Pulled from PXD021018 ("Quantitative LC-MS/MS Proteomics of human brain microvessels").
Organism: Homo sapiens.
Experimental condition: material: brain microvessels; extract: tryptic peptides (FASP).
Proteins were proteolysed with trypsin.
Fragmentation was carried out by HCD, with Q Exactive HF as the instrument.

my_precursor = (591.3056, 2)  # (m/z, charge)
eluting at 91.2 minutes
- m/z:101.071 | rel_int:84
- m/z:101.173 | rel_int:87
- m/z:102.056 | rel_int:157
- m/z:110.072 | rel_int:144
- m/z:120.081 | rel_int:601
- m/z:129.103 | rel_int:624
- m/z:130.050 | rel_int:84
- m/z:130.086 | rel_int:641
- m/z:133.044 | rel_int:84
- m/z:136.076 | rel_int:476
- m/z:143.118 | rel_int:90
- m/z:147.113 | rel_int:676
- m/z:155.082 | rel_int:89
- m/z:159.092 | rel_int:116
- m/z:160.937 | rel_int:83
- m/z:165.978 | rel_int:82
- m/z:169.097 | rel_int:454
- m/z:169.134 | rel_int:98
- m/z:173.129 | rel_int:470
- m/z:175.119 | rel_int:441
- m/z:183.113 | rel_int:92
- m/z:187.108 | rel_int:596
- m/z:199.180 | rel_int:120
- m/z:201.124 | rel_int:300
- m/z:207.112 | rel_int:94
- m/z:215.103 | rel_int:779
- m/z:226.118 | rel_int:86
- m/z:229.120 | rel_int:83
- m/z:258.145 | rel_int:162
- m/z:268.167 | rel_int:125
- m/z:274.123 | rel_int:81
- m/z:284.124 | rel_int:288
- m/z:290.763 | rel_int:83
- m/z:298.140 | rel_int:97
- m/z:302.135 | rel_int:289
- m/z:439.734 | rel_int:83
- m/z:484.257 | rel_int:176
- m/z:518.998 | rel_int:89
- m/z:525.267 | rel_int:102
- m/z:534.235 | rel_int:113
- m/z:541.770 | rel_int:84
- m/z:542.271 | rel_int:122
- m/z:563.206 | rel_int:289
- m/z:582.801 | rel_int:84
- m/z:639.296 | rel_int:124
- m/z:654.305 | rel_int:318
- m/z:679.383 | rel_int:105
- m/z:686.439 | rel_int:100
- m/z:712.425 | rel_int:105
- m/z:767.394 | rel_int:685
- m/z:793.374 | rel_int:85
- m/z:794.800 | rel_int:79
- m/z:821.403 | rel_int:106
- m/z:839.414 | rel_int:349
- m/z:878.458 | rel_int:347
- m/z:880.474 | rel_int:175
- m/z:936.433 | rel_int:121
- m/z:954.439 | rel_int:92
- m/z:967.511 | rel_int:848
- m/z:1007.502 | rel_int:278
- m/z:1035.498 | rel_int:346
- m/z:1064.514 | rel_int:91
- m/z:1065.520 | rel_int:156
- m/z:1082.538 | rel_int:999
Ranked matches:
* VDSLLENLEK + a sodium ion in place of a proton (+21.982 Da) (site open) (prob. 0.90)
Precursor neutral mass: 1180.597 Da
Identified fragments:
102.056 → imm. E
129.103 → y1-H2O+
130.086 → y1-NH3+
147.113 → y1+
173.129 → int(SL-CO)
183.113 → int(SL-H2O)
187.108 → a2+
201.124 → int(SL)
215.103 → b2+
284.124 → b3-H2O+
298.140 → y2+
302.135 → b3+
484.257 → y8++
525.267 → y4+
541.770 → y9++
582.801 → precursor-NH3++
654.305 → y5+
767.394 → y6+
880.474 → y7+
967.511 → y8+
1007.502 → a9+
1035.498 → b9+
1064.514 → y9-H2O+
1065.520 → y9-NH3+
1082.538 → y9+